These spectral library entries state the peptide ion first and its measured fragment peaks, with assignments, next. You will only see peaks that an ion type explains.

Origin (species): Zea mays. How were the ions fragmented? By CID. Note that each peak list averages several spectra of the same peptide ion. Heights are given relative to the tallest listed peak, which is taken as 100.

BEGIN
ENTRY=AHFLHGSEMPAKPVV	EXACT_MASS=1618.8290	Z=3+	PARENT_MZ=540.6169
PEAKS
209.100=24 [b2]
303.655=45 [b5²⁺]
356.164=41 [b3]
357.161=19 [b3+i]
440.200=89 [b8²⁺]
442.294=52 [y4]
455.235=19 [internal FLHG]
469.239=19 [b4]
493.304=19 [internal PAKPV]
513.334=26 [y5]
567.273=26 [y11-H2O²⁺]
578.318=22 [a5]
606.299=38 [b5]
610.381=100 [y6]
663.325=19 [b6]
732.345=22 [b7-H2O]
741.422=34 [y7]
861.378=44 [b8-H2O]
862.396=21 [b8-H2O+i]
879.397=91 [b8]
1010.437=79 [b9]
1178.519=19 [b11]
END
Probability: 99%